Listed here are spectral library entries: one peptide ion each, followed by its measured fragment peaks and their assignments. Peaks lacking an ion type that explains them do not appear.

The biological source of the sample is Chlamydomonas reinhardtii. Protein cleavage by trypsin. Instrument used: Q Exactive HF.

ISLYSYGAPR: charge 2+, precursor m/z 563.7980
136.076[0.103] [imm Y]
173.129[0.072] [a2]
175.119[0.105] [y1]
201.123[0.120] [b2]
255.145[0.061] [y2-NH3]
272.171[0.045] [y2]
296.197[0.058] [b3-H2O]
400.231[0.092] [y4]
650.326[0.897] [y6]
813.390[0.991] [y7]
926.471[0.692] [y8]
1013.502[1.000] [y9]
Probability: 0.99

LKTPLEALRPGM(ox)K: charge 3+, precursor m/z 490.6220
129.103[0.324] [y1-H2O]
242.187[0.099] [b2]
717.404[0.126] [y6]
724.448[0.218] [y7-CH4SO]
788.441[0.401] [y7]
853.492[0.744] [y8-CH4SO]
917.491[1.000] [y8]
966.572[0.490] [y9-CH4SO]
1030.576[0.450] [y9]
1063.627[0.417] [y10-CH4SO]
1127.624[0.461] [y10]
1164.672[0.210] [y11-CH4SO]
1228.666[0.175] [y11]
Probability: 0.99